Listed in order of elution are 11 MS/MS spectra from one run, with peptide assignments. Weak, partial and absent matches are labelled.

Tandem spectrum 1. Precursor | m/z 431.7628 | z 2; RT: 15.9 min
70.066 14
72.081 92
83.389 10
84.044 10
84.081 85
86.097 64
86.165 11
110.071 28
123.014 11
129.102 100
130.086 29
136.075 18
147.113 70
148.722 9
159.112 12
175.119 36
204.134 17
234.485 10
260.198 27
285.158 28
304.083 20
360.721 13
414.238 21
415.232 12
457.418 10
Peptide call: unassigned

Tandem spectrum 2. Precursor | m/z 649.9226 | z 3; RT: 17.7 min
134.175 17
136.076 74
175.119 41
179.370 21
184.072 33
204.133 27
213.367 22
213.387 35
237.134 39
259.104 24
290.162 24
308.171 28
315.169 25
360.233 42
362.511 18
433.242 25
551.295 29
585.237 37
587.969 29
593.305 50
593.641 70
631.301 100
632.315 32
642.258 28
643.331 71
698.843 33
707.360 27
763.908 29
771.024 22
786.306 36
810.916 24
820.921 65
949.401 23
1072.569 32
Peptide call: no confident match

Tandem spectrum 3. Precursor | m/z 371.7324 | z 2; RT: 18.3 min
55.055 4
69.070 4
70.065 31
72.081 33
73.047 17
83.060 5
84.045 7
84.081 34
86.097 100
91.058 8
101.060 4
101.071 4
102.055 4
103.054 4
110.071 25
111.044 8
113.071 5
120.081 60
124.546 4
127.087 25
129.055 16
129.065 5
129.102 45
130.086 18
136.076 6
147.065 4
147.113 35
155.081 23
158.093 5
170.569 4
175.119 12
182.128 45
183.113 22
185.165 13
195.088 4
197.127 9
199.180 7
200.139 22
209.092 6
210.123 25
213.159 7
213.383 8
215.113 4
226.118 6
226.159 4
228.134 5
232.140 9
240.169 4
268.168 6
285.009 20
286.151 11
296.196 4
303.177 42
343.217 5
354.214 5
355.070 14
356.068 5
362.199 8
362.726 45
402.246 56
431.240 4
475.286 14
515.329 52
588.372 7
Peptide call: QVIVAGR
How sure: very likely
Chemical formula: C32H59N11O9
Calculated monoisotopic mass: 741.4497 Da
Marked peaks: V immonium 72.08; Q-NH3 immonium 84.05; L/I immonium 86.10; a1 101.07; internal AG 129.07; y1-NH3 158.09; y1 175.12; internal VI-CO 185.17; a2 200.14; b2-H2O 210.12; internal VI 213.16; y2-NH3 215.11; b2 228.13; y2 232.14; y3-NH3 286.15; y3 303.18; p-H2O^2 362.73; y4 402.25; y5 515.33

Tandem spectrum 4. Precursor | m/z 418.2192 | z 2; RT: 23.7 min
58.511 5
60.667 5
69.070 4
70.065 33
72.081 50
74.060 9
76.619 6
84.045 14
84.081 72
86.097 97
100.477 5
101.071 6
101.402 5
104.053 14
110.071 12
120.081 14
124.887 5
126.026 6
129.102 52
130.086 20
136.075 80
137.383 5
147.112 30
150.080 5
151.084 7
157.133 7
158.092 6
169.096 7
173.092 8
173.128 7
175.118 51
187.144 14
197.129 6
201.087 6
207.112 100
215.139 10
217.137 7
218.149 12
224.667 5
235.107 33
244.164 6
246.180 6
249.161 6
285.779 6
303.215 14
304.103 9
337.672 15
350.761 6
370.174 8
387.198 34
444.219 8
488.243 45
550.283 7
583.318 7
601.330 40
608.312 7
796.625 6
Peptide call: AYITPDR
How sure: toss-up
Marked peaks: P immonium 70.07; T immonium 74.06; L/I immonium 86.10; Y immonium 136.08; y1-NH3 158.09; y1 175.12; internal IT-CO 187.14; internal IT-H2O 197.13; a2 207.11; internal IT 215.14; b2 235.11; y3-NH3 370.17; y3 387.20; y4 488.24; y5-H2O 583.32; y5 601.33

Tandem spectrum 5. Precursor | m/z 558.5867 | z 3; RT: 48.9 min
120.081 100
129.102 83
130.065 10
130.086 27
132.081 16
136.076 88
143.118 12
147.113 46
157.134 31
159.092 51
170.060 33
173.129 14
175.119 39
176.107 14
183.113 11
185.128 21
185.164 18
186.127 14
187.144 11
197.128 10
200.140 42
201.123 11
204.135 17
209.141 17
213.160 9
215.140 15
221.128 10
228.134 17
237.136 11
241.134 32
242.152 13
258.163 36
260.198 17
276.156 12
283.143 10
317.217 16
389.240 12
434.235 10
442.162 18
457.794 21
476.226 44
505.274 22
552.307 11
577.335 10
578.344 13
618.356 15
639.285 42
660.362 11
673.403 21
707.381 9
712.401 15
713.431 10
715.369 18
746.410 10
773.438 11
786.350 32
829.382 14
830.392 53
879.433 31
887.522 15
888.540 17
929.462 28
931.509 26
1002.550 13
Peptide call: IDKEGDTEFYWDR
How sure: likely
Marked peaks: F immonium 120.08; Y immonium 136.08; W immonium 159.09; y1 175.12; a2 201.12; y3 476.23; y4 639.29; y5 786.35
Probably mixed in: WVDYYIEK (2+, m/z 558.28): y1 147.11; y2 276.16; y3 389.24; y4 552.31; y5 715.37; y6 830.39; y7 929.46

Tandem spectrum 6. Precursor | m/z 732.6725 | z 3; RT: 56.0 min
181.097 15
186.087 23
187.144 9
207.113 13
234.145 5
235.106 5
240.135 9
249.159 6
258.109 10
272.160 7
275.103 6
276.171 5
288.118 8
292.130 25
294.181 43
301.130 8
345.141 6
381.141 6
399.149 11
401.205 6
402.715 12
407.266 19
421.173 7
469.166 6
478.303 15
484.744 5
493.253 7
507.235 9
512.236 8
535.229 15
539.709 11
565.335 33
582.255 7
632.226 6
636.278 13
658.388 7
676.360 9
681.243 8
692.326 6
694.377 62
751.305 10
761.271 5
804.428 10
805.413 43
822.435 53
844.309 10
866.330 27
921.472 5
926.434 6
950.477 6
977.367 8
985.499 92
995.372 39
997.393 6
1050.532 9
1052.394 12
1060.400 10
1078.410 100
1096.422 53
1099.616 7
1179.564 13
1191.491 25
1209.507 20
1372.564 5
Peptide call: none found

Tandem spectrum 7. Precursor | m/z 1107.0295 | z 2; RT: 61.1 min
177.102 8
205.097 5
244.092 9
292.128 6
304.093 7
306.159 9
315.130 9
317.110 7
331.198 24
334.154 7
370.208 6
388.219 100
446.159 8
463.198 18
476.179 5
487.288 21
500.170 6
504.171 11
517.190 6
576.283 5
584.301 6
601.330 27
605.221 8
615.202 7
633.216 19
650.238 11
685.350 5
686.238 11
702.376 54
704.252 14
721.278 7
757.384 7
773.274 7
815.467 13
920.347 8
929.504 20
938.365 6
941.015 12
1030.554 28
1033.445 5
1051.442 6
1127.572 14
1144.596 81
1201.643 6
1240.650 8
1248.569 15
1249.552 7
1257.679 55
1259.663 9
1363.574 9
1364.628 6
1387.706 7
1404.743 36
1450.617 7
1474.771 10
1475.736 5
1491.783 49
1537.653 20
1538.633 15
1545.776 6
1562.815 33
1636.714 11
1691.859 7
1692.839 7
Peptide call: not identified

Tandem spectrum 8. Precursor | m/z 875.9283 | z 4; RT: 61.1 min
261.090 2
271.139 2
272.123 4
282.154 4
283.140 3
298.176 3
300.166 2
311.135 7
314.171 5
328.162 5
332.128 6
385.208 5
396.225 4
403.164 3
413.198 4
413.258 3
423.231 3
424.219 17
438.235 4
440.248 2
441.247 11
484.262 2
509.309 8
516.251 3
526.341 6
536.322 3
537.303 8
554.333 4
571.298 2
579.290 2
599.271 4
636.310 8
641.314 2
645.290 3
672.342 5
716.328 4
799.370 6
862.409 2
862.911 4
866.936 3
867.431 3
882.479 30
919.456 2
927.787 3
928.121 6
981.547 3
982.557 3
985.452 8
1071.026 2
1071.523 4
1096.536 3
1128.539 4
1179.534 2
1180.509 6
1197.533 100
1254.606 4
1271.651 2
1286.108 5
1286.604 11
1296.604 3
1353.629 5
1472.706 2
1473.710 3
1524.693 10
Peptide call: not identified
Part of the spectrum fits: LAEAM(ox)EAPISDVDGM(ox)VIGGHSDTGMVPLTSHATR (4+, m/z 875.17): b3 314.17; b4 385.21; y4 484.26; y5 571.30; y6 672.34; y8 882.48; y9 981.55; y14 1472.71

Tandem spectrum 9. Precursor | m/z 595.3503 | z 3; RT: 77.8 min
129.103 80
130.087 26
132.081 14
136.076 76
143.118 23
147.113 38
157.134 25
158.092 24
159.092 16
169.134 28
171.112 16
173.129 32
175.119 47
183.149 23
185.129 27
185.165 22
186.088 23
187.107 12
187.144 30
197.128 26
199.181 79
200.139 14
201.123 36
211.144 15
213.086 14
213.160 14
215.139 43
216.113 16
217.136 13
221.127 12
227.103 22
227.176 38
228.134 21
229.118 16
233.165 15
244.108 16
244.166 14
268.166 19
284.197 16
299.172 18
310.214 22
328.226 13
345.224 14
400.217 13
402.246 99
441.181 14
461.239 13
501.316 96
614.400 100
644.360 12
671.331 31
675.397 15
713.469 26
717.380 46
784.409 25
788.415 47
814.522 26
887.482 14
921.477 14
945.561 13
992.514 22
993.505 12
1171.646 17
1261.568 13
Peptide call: unknown

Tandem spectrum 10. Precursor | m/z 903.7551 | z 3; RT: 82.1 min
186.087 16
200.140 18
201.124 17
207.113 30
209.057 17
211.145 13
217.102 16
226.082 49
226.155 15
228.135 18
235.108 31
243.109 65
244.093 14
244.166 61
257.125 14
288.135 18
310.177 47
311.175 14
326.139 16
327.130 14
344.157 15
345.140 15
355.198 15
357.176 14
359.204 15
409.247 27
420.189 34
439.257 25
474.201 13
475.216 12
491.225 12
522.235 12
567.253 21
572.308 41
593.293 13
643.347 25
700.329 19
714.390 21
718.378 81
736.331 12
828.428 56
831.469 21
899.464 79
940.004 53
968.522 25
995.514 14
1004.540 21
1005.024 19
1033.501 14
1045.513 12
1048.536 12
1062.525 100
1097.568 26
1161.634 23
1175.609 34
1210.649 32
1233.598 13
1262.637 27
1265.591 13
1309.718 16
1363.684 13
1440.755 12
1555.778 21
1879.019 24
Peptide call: no confident match
Part of the spectrum fits: FSANFGYDLSENTSLYANAAYVYK (3+, m/z 903.42): b2 235.11; y2 310.18; y3 409.25; b4 420.19; b5 567.25; y4 572.31; y5 643.35; y7 828.43; y8 899.46; y9 1062.53; y10 1175.61; y11 1262.64; y12 1363.68

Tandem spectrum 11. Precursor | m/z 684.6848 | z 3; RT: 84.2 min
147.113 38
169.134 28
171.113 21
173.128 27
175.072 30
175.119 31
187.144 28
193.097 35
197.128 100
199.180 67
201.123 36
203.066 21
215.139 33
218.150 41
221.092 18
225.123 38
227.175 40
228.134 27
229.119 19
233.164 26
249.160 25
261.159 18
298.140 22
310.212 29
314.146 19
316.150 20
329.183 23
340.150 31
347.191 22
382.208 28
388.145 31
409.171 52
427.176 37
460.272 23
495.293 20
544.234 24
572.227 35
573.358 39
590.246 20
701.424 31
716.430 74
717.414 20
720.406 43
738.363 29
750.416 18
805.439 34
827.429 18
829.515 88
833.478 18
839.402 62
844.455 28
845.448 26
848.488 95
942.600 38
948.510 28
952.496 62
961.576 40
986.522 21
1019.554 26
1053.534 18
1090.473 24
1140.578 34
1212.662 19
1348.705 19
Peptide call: no reliable match

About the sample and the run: The analysed material came from Maribacter sp. MAR_2009_72. Conditions of this sample: strain: MAR_2009_72 (DSM 29384); material: cells; medium: HaHa_100V with 0.3 g/L casamino acids; treatment: galactose; dose: 2 g/L; time: harvest at OD600 0.25. Digestion: trypsin. Mass spectrometer: Q Exactive HF. Fragmentation method: HCD.